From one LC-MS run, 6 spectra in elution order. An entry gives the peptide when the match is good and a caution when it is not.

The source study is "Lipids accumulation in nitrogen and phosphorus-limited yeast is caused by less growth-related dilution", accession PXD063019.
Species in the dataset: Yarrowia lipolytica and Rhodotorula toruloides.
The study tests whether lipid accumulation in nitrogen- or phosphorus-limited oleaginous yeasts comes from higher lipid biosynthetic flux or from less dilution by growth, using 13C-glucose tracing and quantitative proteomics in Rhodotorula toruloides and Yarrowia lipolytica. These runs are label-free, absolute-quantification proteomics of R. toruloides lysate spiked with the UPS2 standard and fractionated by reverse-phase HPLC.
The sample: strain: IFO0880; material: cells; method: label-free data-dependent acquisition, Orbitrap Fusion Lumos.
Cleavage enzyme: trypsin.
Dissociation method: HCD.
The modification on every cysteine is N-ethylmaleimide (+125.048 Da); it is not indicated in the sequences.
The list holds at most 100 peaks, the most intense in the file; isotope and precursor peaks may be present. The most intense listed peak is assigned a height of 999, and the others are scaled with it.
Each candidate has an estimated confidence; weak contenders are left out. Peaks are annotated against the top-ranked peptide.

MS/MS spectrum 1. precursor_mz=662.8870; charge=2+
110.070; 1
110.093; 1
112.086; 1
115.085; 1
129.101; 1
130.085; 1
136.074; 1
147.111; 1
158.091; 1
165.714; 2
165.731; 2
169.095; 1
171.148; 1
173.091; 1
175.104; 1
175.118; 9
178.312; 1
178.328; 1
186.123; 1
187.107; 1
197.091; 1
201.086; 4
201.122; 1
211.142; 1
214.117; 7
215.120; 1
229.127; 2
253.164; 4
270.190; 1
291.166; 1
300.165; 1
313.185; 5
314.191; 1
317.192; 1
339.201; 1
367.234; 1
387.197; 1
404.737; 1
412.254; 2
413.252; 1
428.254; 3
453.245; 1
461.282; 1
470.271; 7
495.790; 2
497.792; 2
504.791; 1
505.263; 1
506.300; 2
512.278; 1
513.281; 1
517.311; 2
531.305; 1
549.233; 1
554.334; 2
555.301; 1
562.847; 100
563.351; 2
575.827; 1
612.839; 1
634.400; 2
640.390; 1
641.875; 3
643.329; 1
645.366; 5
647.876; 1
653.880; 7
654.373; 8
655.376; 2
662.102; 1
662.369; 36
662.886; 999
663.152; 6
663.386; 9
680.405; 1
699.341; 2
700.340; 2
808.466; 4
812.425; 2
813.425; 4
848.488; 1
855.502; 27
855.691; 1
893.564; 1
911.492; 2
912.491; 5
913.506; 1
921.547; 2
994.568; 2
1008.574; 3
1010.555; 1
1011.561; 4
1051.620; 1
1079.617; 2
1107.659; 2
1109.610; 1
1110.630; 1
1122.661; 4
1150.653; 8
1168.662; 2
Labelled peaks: 175.118: y1 +R; 317.192: y3 +AA; 517.311: y5 +IS; 645.366: y6 +Q; 855.502: y8 +PL; 428.254: y8++; 506.300: y9++ +R; 562.847: y10++ +L; 201.086: b2 +AE; 470.271: b4 +LR; 680.405: b6 +PL; 808.466: b7 +Q; 404.737: b7++; 921.547: b8 +I; 461.282: b8++; 1008.574: b9 +S; 504.791: b9++; 1079.617: b10 +A; 1150.653: b11 +A; 575.827: b11++; 158.091: y1-NH3; 229.127: y2-NH3; 300.165: y3-NH3; 387.197: y4-NH3; 994.568: y9-NH3; 497.792: y9-NH3++; 1107.659: y10-NH3; 554.334: y10-NH3++; 453.245: b4-NH3; 495.790: b9-H2O++; 531.305: b10-H2O++; 173.091: a2; 1051.620: a10; 1122.661: a11; 653.880: prec-H2O++; 654.373: prec-NH3++; 662.886: prec++; 201.122: internal IS; 211.142: internal PL; 270.190: internal LR; 339.201: internal PLQ; 112.086: immonium R-NH3; 563.351: y10++ iso1; 663.386: prec++ iso1
Likeliest peptide: AELRPLQISAAR (99%)

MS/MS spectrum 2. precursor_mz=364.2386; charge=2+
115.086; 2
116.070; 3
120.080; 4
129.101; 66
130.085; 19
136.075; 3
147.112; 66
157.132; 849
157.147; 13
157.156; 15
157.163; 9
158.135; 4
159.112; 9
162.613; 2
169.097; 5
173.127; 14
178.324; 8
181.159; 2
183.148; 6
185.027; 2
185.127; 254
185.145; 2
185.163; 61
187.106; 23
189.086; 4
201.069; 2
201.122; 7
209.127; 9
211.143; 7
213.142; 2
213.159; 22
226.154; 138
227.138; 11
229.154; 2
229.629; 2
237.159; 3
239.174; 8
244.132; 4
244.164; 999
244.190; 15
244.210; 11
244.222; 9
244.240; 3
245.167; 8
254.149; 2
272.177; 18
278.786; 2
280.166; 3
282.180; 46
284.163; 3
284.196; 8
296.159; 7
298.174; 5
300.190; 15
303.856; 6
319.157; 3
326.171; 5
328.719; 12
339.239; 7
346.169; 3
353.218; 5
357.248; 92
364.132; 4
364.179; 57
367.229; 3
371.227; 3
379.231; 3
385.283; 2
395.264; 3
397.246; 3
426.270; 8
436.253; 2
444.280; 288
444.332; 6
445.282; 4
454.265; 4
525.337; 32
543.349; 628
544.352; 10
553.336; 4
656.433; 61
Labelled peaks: 147.112: y1 +K; 244.164: y2 +P; 357.248: y3 +L; 444.280: y4 +S; 543.349: y5 +V; 272.177: y5++; 656.433: y6 +L; 328.719: y6++; 185.127: b2 +AL; 284.196: b3 +V; 371.227: b4 +S; 129.101: y1-H2O; 130.085: y1-NH3; 226.154: y2-H2O; 227.138: y2-NH3; 339.239: y3-H2O; 426.270: y4-H2O; 525.337: y5-H2O; 353.218: b4-H2O; 157.132: a2; 159.112: internal VS-CO; 169.097: internal VS-H2O; 173.127: internal SL-CO; 183.148: internal LP-CO; 185.163: internal LV-CO; 187.106: internal VS; 201.122: internal SL; 211.143: internal LP; 213.159: internal LV; 280.166: internal SLP-H2O; 282.180: internal LVS-H2O; 298.174: internal SLP; 300.190: internal LVS; 397.246: internal VSLP; 445.282: y4 iso1; 544.352: y5 iso1
Likeliest peptide: ALVSLPK (99%)

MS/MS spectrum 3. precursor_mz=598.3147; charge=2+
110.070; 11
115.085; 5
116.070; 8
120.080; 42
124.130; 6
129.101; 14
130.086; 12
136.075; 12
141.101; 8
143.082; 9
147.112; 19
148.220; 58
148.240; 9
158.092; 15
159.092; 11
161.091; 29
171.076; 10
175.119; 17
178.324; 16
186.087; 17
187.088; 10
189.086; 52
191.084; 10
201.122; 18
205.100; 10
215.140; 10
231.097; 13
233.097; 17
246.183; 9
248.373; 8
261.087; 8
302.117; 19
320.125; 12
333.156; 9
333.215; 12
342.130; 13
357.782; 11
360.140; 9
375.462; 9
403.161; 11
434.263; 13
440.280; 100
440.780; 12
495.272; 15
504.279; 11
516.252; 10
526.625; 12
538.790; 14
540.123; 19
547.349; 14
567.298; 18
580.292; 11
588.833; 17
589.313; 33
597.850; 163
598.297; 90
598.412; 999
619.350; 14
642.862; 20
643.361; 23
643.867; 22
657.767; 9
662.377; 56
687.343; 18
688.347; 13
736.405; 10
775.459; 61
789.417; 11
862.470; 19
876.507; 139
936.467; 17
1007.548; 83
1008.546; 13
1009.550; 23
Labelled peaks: 147.112: y1 +K; 246.183: y2 +V; 333.215: y3 +S; 434.263: y4 +T; 547.349: y5 +L; 662.377: y6 +D; 775.459: y7 +I; 876.507: y8 +T; 1007.548: y9 +M; 504.279: y9++; 189.086: b2 +TS; 320.125: b3 +M; 129.101: y1-H2O; 130.086: y1-NH3; 495.272: y9-H2O++; 538.790: y10-H2O++; 171.076: b2-H2O; 302.117: b3-H2O; 403.161: b4-H2O; 516.252: b5-H2O; 161.091: a2; 589.313: prec-H2O++; 205.100: internal MT-CO; 215.140: internal TI; 233.097: internal MT; 1008.546: y9 iso1
Likeliest peptide: TSMTIDLTSVK (99%)

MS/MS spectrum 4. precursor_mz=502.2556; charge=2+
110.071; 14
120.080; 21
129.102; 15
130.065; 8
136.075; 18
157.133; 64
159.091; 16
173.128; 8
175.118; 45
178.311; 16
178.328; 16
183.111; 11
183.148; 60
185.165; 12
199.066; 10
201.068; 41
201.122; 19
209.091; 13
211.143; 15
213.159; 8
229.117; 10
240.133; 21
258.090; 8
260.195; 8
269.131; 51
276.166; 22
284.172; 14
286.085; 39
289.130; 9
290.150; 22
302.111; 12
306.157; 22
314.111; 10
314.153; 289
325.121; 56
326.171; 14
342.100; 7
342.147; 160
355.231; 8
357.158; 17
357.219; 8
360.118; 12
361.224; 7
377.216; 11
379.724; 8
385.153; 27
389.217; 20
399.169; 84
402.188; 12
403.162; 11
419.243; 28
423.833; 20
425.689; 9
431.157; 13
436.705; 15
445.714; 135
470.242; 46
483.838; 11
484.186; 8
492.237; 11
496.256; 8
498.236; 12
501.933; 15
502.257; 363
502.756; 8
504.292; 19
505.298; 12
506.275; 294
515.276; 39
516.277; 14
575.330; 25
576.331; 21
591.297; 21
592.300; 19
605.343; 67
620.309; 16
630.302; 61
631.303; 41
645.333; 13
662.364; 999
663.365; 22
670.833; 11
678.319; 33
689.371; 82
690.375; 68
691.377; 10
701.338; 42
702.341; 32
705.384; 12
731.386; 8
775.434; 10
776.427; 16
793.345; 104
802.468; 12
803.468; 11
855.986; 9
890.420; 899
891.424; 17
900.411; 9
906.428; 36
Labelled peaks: 175.118: y1 +R; 306.157: y2 +M; 419.243: y3 +I; 506.275: y4 +S; 605.343: y5 +V; 662.364: y6 +G; 890.420: y7 +C; 445.714: y7++; 342.147: b2 +IC; 399.169: b3 +G; 498.236: b4 +V; 289.130: y2-NH3; 645.333: y6-NH3; 436.705: y7-H2O++; 314.153: a2; 470.242: a4; 502.257: prec++; 173.128: internal SI-CO; 183.111: internal SI-H2O; 201.122: internal SI; 258.090: internal CG-CO; 286.085: internal CG; 385.153: internal CGV; 502.756: prec++ iso1; 663.365: y6 iso1; 891.424: y7 iso1
Likeliest peptide: ICGVSIMR (99%)

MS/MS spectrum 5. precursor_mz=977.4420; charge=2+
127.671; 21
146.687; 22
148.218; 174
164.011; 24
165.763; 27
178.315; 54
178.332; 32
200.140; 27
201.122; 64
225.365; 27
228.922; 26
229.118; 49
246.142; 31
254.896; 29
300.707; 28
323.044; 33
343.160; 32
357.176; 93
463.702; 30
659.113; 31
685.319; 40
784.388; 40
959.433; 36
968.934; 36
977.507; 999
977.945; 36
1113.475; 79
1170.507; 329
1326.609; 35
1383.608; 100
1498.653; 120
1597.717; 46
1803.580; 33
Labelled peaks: 1113.475: y9; 1170.507: y10 +G; 1326.609: y12 +GV; 1383.608: y13 +G; 1498.653: y14 +D; 1597.717: y15 +V; 229.118: b2 +DI; 357.176: b3 +Q; 685.319: b7; 784.388: b8 +V; 201.122: a2; 968.934: prec-NH3++; 343.160: internal QVD
Likeliest peptide: DIQVDGGVGPGTVGCCAR (90%)

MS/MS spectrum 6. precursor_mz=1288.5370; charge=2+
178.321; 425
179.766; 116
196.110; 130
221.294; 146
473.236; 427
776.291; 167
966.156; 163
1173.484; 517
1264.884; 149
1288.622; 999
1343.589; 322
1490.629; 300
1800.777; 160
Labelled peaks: 473.236: y4; 1173.484: y10; 1343.589: y12 +AV; 1800.777: y15 +YFF; 776.291: b7
Likeliest peptide: AM(+15.99)ADDQQYFFAVCAEGSQPDNK (60%)